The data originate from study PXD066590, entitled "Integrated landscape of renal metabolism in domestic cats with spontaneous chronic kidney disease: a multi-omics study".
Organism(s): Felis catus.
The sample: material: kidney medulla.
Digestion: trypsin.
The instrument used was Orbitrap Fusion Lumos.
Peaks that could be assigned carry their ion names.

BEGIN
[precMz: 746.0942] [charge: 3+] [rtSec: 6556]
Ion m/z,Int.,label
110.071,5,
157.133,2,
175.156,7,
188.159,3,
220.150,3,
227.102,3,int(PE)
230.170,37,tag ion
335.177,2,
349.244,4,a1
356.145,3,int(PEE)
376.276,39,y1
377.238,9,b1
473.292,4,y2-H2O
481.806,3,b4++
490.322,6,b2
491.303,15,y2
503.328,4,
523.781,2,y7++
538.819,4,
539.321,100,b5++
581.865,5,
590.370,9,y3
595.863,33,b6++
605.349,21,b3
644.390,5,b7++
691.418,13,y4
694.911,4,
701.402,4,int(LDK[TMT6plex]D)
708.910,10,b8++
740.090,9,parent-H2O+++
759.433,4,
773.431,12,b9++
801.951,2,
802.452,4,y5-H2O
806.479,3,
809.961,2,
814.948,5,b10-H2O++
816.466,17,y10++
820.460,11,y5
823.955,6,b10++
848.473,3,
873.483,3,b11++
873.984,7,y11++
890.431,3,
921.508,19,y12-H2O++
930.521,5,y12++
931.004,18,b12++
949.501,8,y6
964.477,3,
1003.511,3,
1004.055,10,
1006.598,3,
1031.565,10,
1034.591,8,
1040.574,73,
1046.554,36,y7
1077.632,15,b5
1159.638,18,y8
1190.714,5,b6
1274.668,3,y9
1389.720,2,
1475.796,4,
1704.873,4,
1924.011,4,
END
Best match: [TMT6plex]-FLDK[TMT6plex]DLPEETVDK[TMT6plex] (confidence 99%)
Mods: a TMT 6/10/11-plex tag on the N-terminus, a TMT 6/10/11-plex tag on K4 and a TMT 6/10/11-plex tag on K13
Molecular formula: C93[13C]12H169N18[15N]3O31
Theoretical neutral mass: 2235.2607 Da
Precursor error: +0.0 ppm
Explained intensity: 74%
Bonds covered: 12 of 12
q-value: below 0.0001
Source protein: Sulfotransferase (LOC101086557, A0ABI7X3L8)
Position in protein: 210-222
Order taken from the database: none